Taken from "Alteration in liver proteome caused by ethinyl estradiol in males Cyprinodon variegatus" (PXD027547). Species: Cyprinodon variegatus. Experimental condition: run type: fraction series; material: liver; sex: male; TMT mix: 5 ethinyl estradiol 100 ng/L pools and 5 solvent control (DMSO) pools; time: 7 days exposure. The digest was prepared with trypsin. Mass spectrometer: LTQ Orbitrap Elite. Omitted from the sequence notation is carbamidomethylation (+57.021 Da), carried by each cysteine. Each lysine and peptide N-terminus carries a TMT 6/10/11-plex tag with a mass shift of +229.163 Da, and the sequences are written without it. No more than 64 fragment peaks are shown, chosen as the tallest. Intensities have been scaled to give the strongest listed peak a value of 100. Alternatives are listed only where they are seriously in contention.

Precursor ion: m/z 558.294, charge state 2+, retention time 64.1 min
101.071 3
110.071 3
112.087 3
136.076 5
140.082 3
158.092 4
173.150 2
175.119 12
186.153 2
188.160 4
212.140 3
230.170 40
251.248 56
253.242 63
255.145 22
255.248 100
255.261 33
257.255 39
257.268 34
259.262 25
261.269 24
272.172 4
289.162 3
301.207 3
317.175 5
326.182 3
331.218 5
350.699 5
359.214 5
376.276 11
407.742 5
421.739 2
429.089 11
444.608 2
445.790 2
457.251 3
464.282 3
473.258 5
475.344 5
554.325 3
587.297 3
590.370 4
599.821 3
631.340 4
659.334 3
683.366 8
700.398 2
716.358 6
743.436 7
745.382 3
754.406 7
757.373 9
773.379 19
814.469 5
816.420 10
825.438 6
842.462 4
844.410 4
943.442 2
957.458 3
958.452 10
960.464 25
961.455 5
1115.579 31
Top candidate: EGGWGGAPR
Reliability: 90%
Close rivals: none
Modifications: only the fixed ones | Formula: C46[13C]4H75N14[15N]O14 | Theoretical neutral mass: 1114.5722 Da | Matched intensity: 26% | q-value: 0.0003
Interpreted peaks:
112.09	immonium R-NH3
158.09	y1-NH3
175.12	y1
230.17	whole tag
255.15	y2-NH3
272.17	y2
326.18	y3-NH3
331.22	a1
359.21	b1
457.25	y5
473.26	b3
631.34	a4
659.33	b4
716.36	b5
745.38	a6
757.37	y8
773.38	b6
816.42	a7
844.41	b7
1115.58	prec